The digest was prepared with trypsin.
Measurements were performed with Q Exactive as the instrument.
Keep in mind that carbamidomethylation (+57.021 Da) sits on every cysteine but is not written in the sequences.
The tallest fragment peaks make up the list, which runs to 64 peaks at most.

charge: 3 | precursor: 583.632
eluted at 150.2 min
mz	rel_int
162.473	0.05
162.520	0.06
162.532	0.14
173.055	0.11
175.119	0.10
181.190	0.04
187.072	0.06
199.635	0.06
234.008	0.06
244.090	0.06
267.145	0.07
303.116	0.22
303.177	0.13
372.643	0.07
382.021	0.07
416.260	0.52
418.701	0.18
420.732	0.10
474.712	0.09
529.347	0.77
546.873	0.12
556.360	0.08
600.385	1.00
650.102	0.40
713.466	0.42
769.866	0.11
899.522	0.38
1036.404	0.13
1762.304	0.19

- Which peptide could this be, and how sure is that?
  DGASDFGSLGELALLQR (confidence 99%)

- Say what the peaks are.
  y5 at 600.385, y4 at 529.347, y3 at 416.260, y6 at 713.466, y8 at 899.522, y2 at 303.177, b11 at 1036.404, b2 at 173.055, y1 at 175.119, internal-GE at 187.072, b3 at 244.090

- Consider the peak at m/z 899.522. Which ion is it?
  m/z 899.522 is due to y8, that is, the last 8 residues (GELALLQR), charge 1+.